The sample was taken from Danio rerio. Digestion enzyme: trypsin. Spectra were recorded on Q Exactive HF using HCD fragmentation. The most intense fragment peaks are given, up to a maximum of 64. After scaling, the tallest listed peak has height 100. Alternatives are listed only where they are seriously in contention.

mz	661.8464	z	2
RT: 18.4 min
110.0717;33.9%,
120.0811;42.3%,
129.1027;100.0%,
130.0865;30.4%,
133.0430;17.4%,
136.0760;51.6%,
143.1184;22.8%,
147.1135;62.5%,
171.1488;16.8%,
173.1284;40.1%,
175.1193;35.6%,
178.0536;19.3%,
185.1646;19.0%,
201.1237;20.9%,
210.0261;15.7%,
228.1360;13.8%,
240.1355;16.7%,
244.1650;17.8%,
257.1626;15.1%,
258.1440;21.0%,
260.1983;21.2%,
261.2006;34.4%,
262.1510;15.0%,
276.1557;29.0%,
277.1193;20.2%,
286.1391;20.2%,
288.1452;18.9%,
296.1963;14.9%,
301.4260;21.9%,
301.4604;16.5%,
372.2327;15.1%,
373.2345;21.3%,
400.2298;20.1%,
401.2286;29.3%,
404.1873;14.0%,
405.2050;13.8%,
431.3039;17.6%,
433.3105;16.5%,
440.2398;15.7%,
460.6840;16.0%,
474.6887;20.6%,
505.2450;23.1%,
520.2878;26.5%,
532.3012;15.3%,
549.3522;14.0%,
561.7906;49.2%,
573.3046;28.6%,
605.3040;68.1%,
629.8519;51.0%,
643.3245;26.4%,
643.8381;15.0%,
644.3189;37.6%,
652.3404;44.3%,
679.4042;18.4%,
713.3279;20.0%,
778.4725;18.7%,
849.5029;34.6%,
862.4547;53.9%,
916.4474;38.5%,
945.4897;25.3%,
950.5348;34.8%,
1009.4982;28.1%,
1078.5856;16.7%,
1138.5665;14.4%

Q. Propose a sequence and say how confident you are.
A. ISLM(ox)SEKLEEK, secure, 99%

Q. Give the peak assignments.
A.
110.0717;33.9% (unknown),
120.0811;42.3% (unknown),
129.1027;100.0% (y1-H2O),
130.0865;30.4% (y1-NH3),
133.0430;17.4% (unknown),
136.0760;51.6% (unknown),
143.1184;22.8% (unknown),
147.1135;62.5% (y1),
171.1488;16.8% (unknown),
173.1284;40.1% (a2),
175.1193;35.6% (unknown),
178.0536;19.3% (unknown),
185.1646;19.0% (unknown),
201.1237;20.9% (b2),
210.0261;15.7% (unknown),
228.1360;13.8% (unknown),
240.1355;16.7% (unknown),
244.1650;17.8% (unknown),
257.1626;15.1% (unknown),
258.1440;21.0% (y2-H2O),
260.1983;21.2% (unknown),
261.2006;34.4% (unknown),
262.1510;15.0% (unknown),
276.1557;29.0% (y2),
277.1193;20.2% (unknown),
286.1391;20.2% (unknown),
288.1452;18.9% (unknown),
296.1963;14.9% (b3-H2O),
301.4260;21.9% (unknown),
301.4604;16.5% (unknown),
372.2327;15.1% (unknown),
373.2345;21.3% (unknown),
400.2298;20.1% (unknown),
401.2286;29.3% (unknown),
404.1873;14.0% (unknown),
405.2050;13.8% (y3),
431.3039;17.6% (unknown),
433.3105;16.5% (unknown),
440.2398;15.7% (unknown),
460.6840;16.0% (unknown),
474.6887;20.6% (unknown),
505.2450;23.1% (y8++),
520.2878;26.5% (unknown),
532.3012;15.3% (unknown),
549.3522;14.0% (unknown),
561.7906;49.2% (y9++),
573.3046;28.6% (y10-CH4SO++),
605.3040;68.1% (y10++),
629.8519;51.0% (p-CH4SO++),
643.3245;26.4% (unknown),
643.8381;15.0% (unknown),
644.3189;37.6% (unknown),
652.3404;44.3% (unknown),
679.4042;18.4% (unknown),
713.3279;20.0% (unknown),
778.4725;18.7% (unknown),
849.5029;34.6% (unknown),
862.4547;53.9% (y7),
916.4474;38.5% (unknown),
945.4897;25.3% (y8-CH4SO),
950.5348;34.8% (unknown),
1009.4982;28.1% (y8),
1078.5856;16.7% (unknown),
1138.5665;14.4% (unknown)

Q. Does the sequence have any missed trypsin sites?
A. 1: after K7.